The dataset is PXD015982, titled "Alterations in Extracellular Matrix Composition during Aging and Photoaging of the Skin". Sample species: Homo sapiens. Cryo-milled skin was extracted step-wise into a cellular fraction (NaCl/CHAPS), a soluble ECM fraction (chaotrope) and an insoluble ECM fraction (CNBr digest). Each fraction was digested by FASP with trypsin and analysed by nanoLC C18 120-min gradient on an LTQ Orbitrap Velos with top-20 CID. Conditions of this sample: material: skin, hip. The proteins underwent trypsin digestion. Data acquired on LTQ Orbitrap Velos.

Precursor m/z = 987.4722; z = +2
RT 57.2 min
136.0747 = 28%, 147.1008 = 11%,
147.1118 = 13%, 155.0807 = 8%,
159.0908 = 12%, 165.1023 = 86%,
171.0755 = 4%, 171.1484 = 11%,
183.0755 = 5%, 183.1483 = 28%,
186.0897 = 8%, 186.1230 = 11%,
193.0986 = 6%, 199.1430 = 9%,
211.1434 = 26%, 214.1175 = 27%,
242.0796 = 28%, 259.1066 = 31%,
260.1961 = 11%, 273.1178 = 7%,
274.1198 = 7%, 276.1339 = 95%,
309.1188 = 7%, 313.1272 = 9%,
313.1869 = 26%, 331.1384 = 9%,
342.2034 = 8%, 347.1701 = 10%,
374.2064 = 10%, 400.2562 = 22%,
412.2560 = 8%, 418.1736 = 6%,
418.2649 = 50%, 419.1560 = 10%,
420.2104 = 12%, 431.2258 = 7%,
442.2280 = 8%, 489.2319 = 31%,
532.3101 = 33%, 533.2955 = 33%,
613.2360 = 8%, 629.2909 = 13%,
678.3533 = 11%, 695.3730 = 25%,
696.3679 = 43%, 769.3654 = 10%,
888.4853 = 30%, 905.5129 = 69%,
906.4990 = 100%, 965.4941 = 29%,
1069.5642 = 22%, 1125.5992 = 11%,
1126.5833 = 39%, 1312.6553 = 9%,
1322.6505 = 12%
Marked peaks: 147.1118 is y1, 260.1961 is y2, 418.2649 is y4, 533.2955 is y5, 696.3679 is y6, 906.4990 is y8, 1069.5642 is y9, 1126.5833 is y10, 1312.6553 is y11, 276.1339 is b2, 347.1701 is b3, 400.2562 is y4-H2O, 678.3533 is y6-H2O, 888.4853 is y8-H2O, 259.1066 is b2-NH3, 183.1483 is PI-CO internal, 211.1434 is PI internal, 274.1198 is SW internal, 313.1272 is GSW-H2O internal, 331.1384 is GSW internal, 374.2064 is YPI internal, 431.2258 is GYPI internal, 489.2319 is PIYN(+0.98) internal, 136.0747 is imm. Y, 159.0908 is imm. W
Best match: FQAGNGSWGYPIYN(+0.98)GTLK - fairly high
Mods: deamidation on N14
Formula: C92H128N22O27
Bond coverage: 11 of 17
From protein: Plakophilin-1 (PKP1, Q13835)
Stretches of unproven order: F1-Q2, G4-S7, P11-I12, G15-T16